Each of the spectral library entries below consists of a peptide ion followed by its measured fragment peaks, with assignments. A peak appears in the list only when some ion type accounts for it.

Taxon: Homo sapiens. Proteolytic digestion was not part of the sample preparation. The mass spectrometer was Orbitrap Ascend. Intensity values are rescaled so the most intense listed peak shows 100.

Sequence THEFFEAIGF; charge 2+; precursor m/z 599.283
862.373[100] "b7";
120.081[51] "immonium F";
223.108[38] "y2";
791.336[35] "b6";
166.087[32] "y1";
975.458[22] "b8";
844.365[14] "b7-H2O";
368.157[10] "b3";
662.294[10] "b5";
239.114[9] "b2";
110.072[8] "immonium H";
515.226[6] "b4";
336.193[5] "y3";
431.688[4] "b7²⁺";
834.379[4] "a7"
Confidence: 99%

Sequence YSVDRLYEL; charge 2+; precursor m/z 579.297
136.076[100] "immonium Y";
907.490[69] "y7";
994.522[66] "y8";
897.448[45] "b7";
1026.490[45] "b8";
223.108[31] "a2";
808.424[25] "y6";
243.134[23] "y2-H2O";
734.384[15] "b6";
693.392[9] "y5";
251.103[9] "b2";
132.102[9] "y1";
869.450[8] "a7"
Confidence: 99%

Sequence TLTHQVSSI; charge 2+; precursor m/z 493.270
680.373[100] "b6";
187.144[98] "a2";
219.134[86] "y2";
749.394[69] "b7-H2O";
581.305[66] "b5";
836.429[64] "b8-H2O";
767.408[61] "b7";
854.438[54] "b8";
771.403[41] "y7";
132.102[38] "y1";
662.365[28] "b6-H2O";
466.241[25] "int. THQV";
367.172[22] "int. THQ";
110.071[19] "immonium H";
239.115[17] "int. TH";
215.139[16] "b2";
563.293[15] "b5-H2O";
201.123[15] "y2-H2O";
453.247[13] "b4";
175.072[12] "int. SS";
365.193[11] "int. HQV";
266.125[10] "int. HQ";
147.076[10] "int. SS-CO";
306.166[8] "y3";
340.690[7] "b6²⁺";
288.155[7] "y3-H2O";
753.388[6] "y7-H2O"
Confidence: 99%